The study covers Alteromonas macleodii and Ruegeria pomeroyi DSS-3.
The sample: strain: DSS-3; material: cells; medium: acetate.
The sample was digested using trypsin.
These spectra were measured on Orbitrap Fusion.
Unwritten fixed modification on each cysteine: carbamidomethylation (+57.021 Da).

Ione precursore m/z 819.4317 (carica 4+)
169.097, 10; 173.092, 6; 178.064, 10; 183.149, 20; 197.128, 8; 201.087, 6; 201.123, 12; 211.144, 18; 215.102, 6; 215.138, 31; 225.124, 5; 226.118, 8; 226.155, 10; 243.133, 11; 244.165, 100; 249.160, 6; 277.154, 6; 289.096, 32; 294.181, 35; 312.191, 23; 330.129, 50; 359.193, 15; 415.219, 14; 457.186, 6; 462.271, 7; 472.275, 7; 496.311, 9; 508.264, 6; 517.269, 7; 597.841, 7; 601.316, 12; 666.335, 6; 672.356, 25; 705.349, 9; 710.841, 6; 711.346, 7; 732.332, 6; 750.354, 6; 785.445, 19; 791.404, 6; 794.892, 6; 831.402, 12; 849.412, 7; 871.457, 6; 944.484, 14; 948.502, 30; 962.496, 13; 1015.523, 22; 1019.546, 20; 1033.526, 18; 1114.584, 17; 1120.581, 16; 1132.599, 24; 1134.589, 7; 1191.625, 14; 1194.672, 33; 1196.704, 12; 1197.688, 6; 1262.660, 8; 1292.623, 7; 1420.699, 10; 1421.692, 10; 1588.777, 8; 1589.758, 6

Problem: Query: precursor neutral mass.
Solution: First m/z − 1.00728, then × 4: 3273.698 Da.

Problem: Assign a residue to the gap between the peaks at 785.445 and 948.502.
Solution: Gap of 163.057 observed, consistent with residue mass 163.063 for tyrosine (Y).

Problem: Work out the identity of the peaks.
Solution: {"y2 +PK": 244.165, "y3 +D": 359.193, "y4 +L": 472.275, "y5 +E": 601.316, "y6 +A": 672.356, "y7 +L": 785.445, "y8 +Y": 948.502, "y9 +A": 1019.546, "y10 +T": 1120.581, "y11 +A": 1191.625, "y12 +A": 1262.660, "b2 +EL": 243.133, "b7": 750.354, "b8 +V": 849.412, "b9 +I": 962.496, "b10 +A": 1033.526, "b10^2": 517.269, "b11 +V": 1132.599, "b12 +C": 1292.623, "b13 +Q": 1420.699, "b13^2": 710.841, "b15 +PA": 1588.777, "b15^2": 794.892, "y2-H2O": 226.155, "b2-H2O": 225.124, "b7-H2O": 732.332, "b8-H2O": 831.402, "b9-H2O": 944.484, "b10-H2O": 1015.523, "b10-H2O^2": 508.264, "b11-H2O": 1114.584, "a2": 215.138, "internal-PA": 169.097, "internal-AT": 173.092, "internal-PL-CO": 183.149, "internal-AE": 201.087, "internal-PL": 211.144, "internal-QP": 226.118, "internal-YL-CO": 249.160, "internal-YL": 277.154, "internal-CQ": 289.096, "internal-PLT-H2O": 294.181, "internal-PLT": 312.191, "internal-CQPA": 457.186, "internal-PLTLA": 496.311, "b13^2+i": 711.346, "b13+i": 1421.692}

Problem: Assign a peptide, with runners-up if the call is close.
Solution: ELGPDTHVIAVCQPAPLTLAATAYLAELDPK [very high]

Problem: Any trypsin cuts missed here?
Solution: Zero missed sites.